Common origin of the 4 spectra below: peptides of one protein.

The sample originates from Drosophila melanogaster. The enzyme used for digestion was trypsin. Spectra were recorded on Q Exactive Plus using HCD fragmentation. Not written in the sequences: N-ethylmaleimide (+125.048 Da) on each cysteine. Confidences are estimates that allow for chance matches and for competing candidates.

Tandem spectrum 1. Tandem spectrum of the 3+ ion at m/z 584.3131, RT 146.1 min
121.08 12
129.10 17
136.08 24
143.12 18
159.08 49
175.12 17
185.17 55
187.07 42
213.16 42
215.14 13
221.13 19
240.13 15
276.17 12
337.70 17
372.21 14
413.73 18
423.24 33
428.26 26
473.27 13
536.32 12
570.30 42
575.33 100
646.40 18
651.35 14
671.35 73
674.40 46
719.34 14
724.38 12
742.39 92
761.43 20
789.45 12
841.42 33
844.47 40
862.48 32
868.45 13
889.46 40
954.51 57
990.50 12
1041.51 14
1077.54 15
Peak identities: y1 (175.12) | y2 (276.17) | b6^2+ (337.70) | b7-18^2+ (372.21) | y3 (423.24) | b4 (428.26) | y4 (570.30) | b5 (575.33) | a6 (646.40) | y5 (671.35) | b6 (674.40) | y6-18 (724.38) | y6 (742.39) | b7 (761.43) | b8-18 (844.47) | b8 (862.48) | y7 (889.46) | y8 (990.50) | y9 (1077.54)
Best hit: RTVAFVSTFATFFTR 99%

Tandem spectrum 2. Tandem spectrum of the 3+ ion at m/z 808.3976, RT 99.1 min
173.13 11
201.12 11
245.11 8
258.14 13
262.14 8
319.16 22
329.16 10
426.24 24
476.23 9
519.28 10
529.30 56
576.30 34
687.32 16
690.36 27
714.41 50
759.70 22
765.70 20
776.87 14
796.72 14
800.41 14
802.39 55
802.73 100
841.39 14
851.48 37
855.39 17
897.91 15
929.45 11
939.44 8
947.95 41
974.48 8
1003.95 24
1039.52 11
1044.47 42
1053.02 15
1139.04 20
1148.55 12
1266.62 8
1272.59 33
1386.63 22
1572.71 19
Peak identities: y2-17 (245.11) | y2 (262.14) | y3 (319.16) | b3 (329.16) | y8^2+ (426.24) | b4 (476.23) | y9^2+ (519.28) | y5 (529.30) | y10^2+ (576.30) | b6 (687.32) | y12^2+ (690.36) | y7 (714.41) | b7 (800.41) | precursor-18^3+ (802.39) | precursor-17^3+ (802.73) | y8 (851.48) | b14^2+ (855.39) | b8 (929.45) | b16-17^2+ (939.44) | b16^2+ (947.95) | y17^2+ (974.48) | b9 (1044.47) | b18^2+ (1053.02) | b20^2+ (1139.04) | y11 (1266.62) | b11 (1272.59) | b12 (1386.63) | b13 (1572.71)
Best hit: GRDFPNIEDLDNWHGKPLGDK 99%

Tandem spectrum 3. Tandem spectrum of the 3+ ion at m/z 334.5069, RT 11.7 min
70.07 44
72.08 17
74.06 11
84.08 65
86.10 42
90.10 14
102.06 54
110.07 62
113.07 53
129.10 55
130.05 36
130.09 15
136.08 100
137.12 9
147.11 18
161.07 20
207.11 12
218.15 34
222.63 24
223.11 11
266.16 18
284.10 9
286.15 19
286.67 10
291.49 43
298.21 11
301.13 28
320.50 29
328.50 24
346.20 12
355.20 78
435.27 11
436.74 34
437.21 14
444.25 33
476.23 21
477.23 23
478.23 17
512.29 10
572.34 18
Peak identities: immonium P (70.07) | y1^2+ (74.06) | immonium K-17 (84.08) | a1 (102.06) | immonium H (110.07) | y1-18 (129.10) | b1 (130.05) | y1-17 (130.09) | immonium Y (136.08) | y1 (147.11) | y2 (218.15) | y4^2+ (222.63) | HK internal (266.16) | y5^2+ (286.67) | y7^3+ (291.49) | YH internal (301.13) | precursor-18^3+ (328.50) | y6-18^2+ (346.20) | y6^2+ (355.20) | y7^2+ (436.74) | y4 (444.25) | y5 (572.34)
Best hit: [Acetyl]-SYHKPEAK 99%

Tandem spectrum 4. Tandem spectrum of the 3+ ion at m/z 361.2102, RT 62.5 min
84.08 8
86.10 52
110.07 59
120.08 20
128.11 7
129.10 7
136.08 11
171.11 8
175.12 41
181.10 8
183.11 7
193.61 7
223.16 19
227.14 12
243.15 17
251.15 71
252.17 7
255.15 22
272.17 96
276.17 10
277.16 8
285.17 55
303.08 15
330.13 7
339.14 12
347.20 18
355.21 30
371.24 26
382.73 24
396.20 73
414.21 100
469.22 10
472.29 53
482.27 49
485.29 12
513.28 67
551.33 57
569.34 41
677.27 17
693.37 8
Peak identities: immonium L/I (86.10) | immonium H (110.07) | immonium Y (136.08) | y1 (175.12) | a2 (223.16) | b2 (251.15) | y2-17 (255.15) | y2 (272.17) | y5-18^2+ (276.17) | LY internal (277.16) | y5^2+ (285.17) | precursor-18^3+ (355.21) | y3 (371.24) | b3-18 (396.20) | b3 (414.21) | y4 (472.29) | a4 (485.29) | b4 (513.28) | y5-18 (551.33) | y5 (569.34) | b6-18 (693.37)
Best hit: HLYVPTVPR 99%

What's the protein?
transketolase (Tkt, Q9VHN7).

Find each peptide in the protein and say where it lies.
SYHKPEAK (2-9), GRDFPNIEDLDNWHGKPLGDK (247-267), RTVAFVSTFATFFTR (385-399), HLYVPTVPR (590-598).

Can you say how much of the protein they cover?
In residues: 53 of 626, or 8%.